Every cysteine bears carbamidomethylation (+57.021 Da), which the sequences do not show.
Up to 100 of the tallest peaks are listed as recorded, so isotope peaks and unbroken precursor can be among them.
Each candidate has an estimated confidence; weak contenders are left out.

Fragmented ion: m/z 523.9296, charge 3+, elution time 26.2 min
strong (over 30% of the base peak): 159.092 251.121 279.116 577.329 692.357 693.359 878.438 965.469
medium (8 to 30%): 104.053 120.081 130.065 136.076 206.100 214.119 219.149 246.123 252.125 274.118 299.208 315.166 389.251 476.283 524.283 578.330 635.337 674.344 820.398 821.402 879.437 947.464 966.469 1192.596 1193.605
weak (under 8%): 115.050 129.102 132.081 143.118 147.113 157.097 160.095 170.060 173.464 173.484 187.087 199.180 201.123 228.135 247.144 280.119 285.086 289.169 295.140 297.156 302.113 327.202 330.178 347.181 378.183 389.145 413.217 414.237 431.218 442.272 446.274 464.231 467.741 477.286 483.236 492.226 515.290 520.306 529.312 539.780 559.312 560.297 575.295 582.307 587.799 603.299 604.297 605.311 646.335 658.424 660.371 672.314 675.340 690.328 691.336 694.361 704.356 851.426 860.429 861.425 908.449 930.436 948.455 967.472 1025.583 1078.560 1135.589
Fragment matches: y1 at 147.113; y2 at 389.251; y3 at 476.283; y4 at 577.329; y4^2 at 289.169; y5 at 692.357; y7 at 965.469; y7^2 at 483.236; y8 at 1078.560; y8^2 at 539.780; y10 at 1192.596; y11^2 at 646.335; b2 at 279.116; b3 at 378.183; b5 at 492.226; b6 at 605.311; y1-H2O at 129.102; y7-H2O at 947.464; y10-H2O^2 at 587.799; a2 at 251.121; a5 at 464.231; int. GG at 115.050; int. VG at 157.097; int. LS at 201.123; int. VGG at 214.119; int. FV-CO at 219.149; int. GGL at 228.135; int. SW-CO at 246.123; int. FV at 247.144; int. SW at 274.118; int. WD at 302.113; int. GGLS at 315.166; int. VGGL at 327.202; int. SK[GG] at 330.178; int. SWD at 389.145; M immonium at 104.053; F immonium at 120.081; W immonium at 159.092; W immonium isotope at 160.095; a2 isotope at 252.125; b2 isotope at 280.119; y3 isotope at 477.286; y4 isotope at 578.330; y5 isotope at 693.359; y5 2nd isotope at 694.361; y7 isotope at 966.469; y7 2nd isotope at 967.472; y10 isotope at 1193.605
Potential peptides:
- MFVGGLSWDTSK[GG]K | 99%
PTMs: a diglycine remnant of ubiquitin on K12
Calculated monoisotopic mass: 1568.7657 Da
Precursor mass error: +0.8 ppm
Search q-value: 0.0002
Measured neutral mass: 1568.767 Da
Residues the ladder does not order: M1-F2, S7-W8

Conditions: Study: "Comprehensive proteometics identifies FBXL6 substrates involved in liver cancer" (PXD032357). Sampled organism(s): Mus musculus. Recorded for this sample: material: liver tissue; health: hepatocellular carcinoma. The proteins underwent trypsin digestion. Mass spectrometer: Orbitrap Fusion. Fragmentation method: HCD.